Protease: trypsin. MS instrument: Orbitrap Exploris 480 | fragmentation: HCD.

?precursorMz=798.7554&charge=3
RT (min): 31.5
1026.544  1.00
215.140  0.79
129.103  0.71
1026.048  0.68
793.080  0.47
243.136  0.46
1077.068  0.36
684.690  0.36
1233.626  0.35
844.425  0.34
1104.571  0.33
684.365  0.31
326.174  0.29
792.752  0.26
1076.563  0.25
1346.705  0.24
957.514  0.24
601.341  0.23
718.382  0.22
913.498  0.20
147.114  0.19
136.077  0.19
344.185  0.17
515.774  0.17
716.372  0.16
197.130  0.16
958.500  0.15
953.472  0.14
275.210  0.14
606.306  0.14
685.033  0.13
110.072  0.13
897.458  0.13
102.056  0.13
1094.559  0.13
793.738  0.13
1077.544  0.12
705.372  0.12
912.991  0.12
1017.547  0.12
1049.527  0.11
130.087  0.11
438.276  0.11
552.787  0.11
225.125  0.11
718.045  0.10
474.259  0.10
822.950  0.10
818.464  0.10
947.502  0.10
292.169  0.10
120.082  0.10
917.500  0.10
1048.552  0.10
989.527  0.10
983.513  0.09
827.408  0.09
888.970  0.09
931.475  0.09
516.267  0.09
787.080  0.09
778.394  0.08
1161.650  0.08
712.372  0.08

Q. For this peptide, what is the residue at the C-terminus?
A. Lysine [K].

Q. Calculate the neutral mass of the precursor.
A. Result 2393.244 Da; calc: (m/z − 1.00728) × 3.

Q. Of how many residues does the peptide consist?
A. Length: 19 residues.

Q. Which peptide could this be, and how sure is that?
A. ELTPEHNKVIEFLQDYYKK
Conf.: 0.99

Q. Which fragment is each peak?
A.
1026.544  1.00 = y16^2 13C
215.140  0.79 = a2
129.103  0.71 = y1-18
1026.048  0.68 = y16^2
793.080  0.47 = p-17^3
243.136  0.46 = b2
1077.068  0.36 = y17^2 13C
684.690  0.36 = unknown
1233.626  0.35 = y9
844.425  0.34 = y6
1104.571  0.33 = y8
684.365  0.31 = y16^3
326.174  0.29 = b3-18
792.752  0.26 = p-18^3
1076.563  0.25 = y17^2
1346.705  0.24 = y10
957.514  0.24 = y7
601.341  0.23 = y4
718.382  0.22 = y17^3 13C
913.498  0.20 = y14^2 13C
147.114  0.19 = y1
136.077  0.19 = Y immonium
344.185  0.17 = b3
515.774  0.17 = b9-18^2
716.372  0.16 = y5
197.130  0.16 = unknown
958.500  0.15 = unknown
953.472  0.14 = unknown
275.210  0.14 = y2
606.306  0.14 = internal-PEHNK
685.033  0.13 = unknown
110.072  0.13 = H immonium
897.458  0.13 = b15^2
102.056  0.13 = a1
1094.559  0.13 = unknown
793.738  0.13 = unknown
1077.544  0.12 = unknown
705.372  0.12 = internal-PEHNKV
912.991  0.12 = y14^2
1017.547  0.12 = unknown
1049.527  0.11 = unknown
130.087  0.11 = y1-17
438.276  0.11 = y3
552.787  0.11 = y8^2
225.125  0.11 = b2-18
718.045  0.10 = y17^3
474.259  0.10 = unknown
822.950  0.10 = unknown
818.464  0.10 = unknown
947.502  0.10 = unknown
292.169  0.10 = internal-YK
120.082  0.10 = F immonium
917.500  0.10 = unknown
1048.552  0.10 = b9
989.527  0.10 = unknown
983.513  0.09 = unknown
827.408  0.09 = y6-17
888.970  0.09 = unknown
931.475  0.09 = b8-18
516.267  0.09 = b9-17^2
787.080  0.09 = unknown
778.394  0.08 = unknown
1161.650  0.08 = b10
712.372  0.08 = unknown